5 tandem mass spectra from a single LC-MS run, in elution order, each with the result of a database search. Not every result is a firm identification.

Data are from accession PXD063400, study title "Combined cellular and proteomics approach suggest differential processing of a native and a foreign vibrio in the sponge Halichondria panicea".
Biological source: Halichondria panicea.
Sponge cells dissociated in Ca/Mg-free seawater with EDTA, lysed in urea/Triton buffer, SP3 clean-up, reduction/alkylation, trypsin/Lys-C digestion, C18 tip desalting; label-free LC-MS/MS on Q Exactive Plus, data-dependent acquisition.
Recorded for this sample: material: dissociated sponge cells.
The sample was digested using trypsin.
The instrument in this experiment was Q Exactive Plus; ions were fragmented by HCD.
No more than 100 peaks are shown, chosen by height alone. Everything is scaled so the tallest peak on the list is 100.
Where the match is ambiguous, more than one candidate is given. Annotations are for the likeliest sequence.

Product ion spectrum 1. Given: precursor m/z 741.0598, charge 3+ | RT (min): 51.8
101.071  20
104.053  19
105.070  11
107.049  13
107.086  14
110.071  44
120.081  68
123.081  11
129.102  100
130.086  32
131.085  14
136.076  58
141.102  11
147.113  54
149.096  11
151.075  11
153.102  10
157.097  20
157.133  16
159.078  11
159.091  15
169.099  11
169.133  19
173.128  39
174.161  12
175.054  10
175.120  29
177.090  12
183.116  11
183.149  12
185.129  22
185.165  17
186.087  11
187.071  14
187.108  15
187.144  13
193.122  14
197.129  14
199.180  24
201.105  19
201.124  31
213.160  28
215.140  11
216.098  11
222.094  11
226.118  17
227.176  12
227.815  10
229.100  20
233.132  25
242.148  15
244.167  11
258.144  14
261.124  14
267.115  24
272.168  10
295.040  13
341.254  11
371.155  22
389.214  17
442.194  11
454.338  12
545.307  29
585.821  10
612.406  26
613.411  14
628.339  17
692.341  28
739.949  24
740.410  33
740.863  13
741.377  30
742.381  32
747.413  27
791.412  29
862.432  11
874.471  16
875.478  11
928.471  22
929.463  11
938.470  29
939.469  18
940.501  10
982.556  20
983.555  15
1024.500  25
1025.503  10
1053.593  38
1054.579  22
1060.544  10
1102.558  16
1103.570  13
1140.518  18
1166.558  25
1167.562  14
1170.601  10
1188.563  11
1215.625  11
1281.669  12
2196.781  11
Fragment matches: Imm-Q (101.071), Imm-M (104.053), Imm-F (120.081), y_1-H2O (129.102), y_1-NH3 (130.086), y_1 (147.113), y_2-NH3 (258.144), b_3 (341.254), int PSAD (371.155), y_3 (389.214), int PSADA (442.194), b_4 (454.338), y_5 (545.307), b_6 (612.406), b_6 M+1 (613.411), y_6-CH4SO (628.339), y_6 (692.341), y_7 (791.412), y_8 (938.470), y_8 M+1 (939.469), b_10 (982.556), b_10 M+1 (983.555), b_11 (1053.593), y_10 (1166.558), y_10 M+1 (1167.562), b_13 (1281.669)
Shortlist:
* KVIISAPSADAPMFVM(+15.99)GVNQK at M+2, probability 0.99
Theoretical neutral mass: 2218.1490 Da

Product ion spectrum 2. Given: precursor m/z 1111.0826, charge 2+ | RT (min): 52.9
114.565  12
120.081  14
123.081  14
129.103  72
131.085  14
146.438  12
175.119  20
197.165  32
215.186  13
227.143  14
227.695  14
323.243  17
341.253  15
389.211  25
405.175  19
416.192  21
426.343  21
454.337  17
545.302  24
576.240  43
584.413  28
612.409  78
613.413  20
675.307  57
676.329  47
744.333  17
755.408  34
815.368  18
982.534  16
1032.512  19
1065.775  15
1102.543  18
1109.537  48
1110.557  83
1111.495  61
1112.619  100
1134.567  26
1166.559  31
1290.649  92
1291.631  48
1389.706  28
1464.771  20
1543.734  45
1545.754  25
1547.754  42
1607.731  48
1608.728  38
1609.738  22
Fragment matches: Imm-F (120.081), y_1-H2O (129.103), b_3-H2O (323.243), b_3 (341.253), y_3 (389.211), a_4 (426.343), b_4 (454.337), y_5 (545.302), a_6 (584.413), b_6 (612.409), b_6 M+1 (613.413), y_6-NH3 (675.307), b_15-H2O(2+) (755.408), b_10 (982.534), y_10 (1166.559), y_15 (1607.731), y_15 M+1 (1608.728), y_15 M+2 (1609.738)
Shortlist:
* KVIISAPSADAPMFVM(+15.99)GVNQK at M+2, probability 0.65
* KVIISAPSADAPM(+15.99)FVMGVNQK at M+2, probability 0.20

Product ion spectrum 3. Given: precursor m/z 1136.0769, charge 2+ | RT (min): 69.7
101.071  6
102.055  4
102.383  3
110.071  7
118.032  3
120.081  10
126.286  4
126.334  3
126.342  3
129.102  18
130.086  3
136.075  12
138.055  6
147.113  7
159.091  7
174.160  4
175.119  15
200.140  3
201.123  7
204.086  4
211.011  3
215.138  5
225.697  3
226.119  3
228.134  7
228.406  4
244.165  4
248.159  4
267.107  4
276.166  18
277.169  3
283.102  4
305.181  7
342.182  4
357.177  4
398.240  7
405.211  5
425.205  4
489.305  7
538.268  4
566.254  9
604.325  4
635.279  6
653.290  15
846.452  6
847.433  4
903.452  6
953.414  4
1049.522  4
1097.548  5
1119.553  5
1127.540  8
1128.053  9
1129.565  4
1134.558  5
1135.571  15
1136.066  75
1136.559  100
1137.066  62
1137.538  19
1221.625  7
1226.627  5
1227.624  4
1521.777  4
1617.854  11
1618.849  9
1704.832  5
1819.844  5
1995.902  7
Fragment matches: Imm-E (102.055), Imm-H (110.071), Imm-F (120.081), y_1-H2O (129.102), y_1-NH3 (130.086), y_1 (147.113), y_2 (248.159), y_3 (305.181), int DAIG (357.177), y_5 (489.305), b_5 (566.254), y_6 (604.325), b_6-H2O (635.279), b_6 (653.290), y_8 (846.452), b_10 (1049.522), precursor(2+) (1135.571), precursor(2+) M+1 (1136.066), precursor(2+) M+2 (1136.559), precursor(2+) M+3 (1137.066), y_11 (1221.625), y_15 (1617.854), y_15 M+1 (1618.849)
Shortlist:
* VAEEHSPSIVFIDEIDAIGTK at M+1, probability 0.90
Theoretical neutral mass: 2269.1478 Da

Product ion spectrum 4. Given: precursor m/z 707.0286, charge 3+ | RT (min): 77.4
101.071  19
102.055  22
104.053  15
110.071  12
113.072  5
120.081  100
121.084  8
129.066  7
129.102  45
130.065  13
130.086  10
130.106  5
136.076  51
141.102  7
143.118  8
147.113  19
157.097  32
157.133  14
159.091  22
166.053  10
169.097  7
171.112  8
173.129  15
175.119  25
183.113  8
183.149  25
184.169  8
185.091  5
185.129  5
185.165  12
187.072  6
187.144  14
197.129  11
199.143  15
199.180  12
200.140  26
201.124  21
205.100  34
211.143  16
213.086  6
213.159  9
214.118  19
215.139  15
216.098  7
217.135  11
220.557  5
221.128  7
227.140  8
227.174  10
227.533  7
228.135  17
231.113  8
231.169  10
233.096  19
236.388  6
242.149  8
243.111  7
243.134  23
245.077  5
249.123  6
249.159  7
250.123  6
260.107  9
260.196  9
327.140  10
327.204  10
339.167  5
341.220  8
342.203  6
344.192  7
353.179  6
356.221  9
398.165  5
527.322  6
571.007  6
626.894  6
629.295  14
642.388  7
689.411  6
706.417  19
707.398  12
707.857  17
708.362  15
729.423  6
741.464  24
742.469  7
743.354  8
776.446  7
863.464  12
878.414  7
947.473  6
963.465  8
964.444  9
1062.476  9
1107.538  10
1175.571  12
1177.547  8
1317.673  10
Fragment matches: Imm-Q (101.071), Imm-E (102.055), Imm-M (104.053), Imm-H (110.071), Imm-F (120.081), Imm-F M+1 (121.084), y_1-H2O (129.102), y_1-NH3 (130.086), y_1-H2O M+1 (130.106), y_1 (147.113), a_2 (205.100), b_2 (233.096), y_2 (260.196), int LLN (341.220), int LEL (356.221), y_7 (743.354), y_16-NH3(2+) (878.414), y_9 (947.473), y_10 (1062.476), y_11 (1175.571)
Shortlist:
* TMLELLNQLDGFSSHGDIK at M+1, probability 0.80

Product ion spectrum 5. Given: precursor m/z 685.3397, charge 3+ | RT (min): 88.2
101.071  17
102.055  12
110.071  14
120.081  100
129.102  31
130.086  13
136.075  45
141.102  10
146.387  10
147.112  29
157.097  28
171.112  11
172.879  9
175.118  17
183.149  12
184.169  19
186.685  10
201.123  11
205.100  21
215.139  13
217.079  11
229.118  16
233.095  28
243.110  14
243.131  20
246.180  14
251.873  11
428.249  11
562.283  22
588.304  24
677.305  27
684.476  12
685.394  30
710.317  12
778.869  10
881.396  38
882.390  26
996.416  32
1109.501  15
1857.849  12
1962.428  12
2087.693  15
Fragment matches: Imm-Q (101.071), Imm-E (102.055), Imm-F (120.081), y_1-H2O (129.102), y_1-NH3 (130.086), y_1 (147.112), int LD-CO (201.123), a_2 (205.100), int LE-CO (215.139), int LD (229.118), b_2 (233.095), int NQ (243.110), int LE (243.131), y_2 (246.180), y_6 (562.283), b_5 (588.304), y_7 (677.305), y_9 (881.396), y_10 (996.416), y_11 (1109.501)
Shortlist:
* TMLELLNQLDGFDSGGDVK at M+2, probability 0.95
Theoretical neutral mass: 2050.9881 Da